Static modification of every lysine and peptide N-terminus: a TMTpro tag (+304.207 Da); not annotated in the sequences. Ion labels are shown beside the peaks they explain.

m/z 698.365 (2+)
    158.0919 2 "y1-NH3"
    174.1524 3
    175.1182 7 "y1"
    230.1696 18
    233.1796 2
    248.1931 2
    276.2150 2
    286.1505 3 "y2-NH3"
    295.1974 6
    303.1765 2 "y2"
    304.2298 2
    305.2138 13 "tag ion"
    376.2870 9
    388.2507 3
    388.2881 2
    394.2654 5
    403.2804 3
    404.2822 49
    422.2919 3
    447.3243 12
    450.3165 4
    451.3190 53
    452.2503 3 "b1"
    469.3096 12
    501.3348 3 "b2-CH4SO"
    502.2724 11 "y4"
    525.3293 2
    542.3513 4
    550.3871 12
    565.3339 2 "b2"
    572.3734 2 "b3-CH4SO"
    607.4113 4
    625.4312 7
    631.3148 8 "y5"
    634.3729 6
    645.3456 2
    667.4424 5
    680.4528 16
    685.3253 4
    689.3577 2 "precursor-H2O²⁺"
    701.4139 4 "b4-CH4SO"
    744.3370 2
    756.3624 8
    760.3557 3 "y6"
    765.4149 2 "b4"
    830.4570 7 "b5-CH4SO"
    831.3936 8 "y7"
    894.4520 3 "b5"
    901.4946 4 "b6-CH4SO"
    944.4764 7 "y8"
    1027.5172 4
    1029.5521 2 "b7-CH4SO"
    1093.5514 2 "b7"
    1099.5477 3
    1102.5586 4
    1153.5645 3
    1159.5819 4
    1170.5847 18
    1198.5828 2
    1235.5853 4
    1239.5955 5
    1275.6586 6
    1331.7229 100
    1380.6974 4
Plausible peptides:
  M[Oxidation]IAEEAQQR | 90%
Modifications: oxidation on M1; Theoretical neutral mass: 1394.7149 Da; Matched intensity: 19%; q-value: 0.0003; From protein: L-2-hydroxyglutarate dehydrogenase, mitochondrial (L2hgdh, Q91YP0); Protein positions: 453-461; Observed mass: 1394.715 Da; Order not shown by the fragments: A6-Q7

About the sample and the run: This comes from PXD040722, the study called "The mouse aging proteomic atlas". Biological source: Mus musculus. Experimental condition: strain: C57BL/6J; genotype: wild type; mixed in run: ages 6, 15, 24 and 30 months. Digested with trypsin. Source instrument: Orbitrap Fusion Lumos.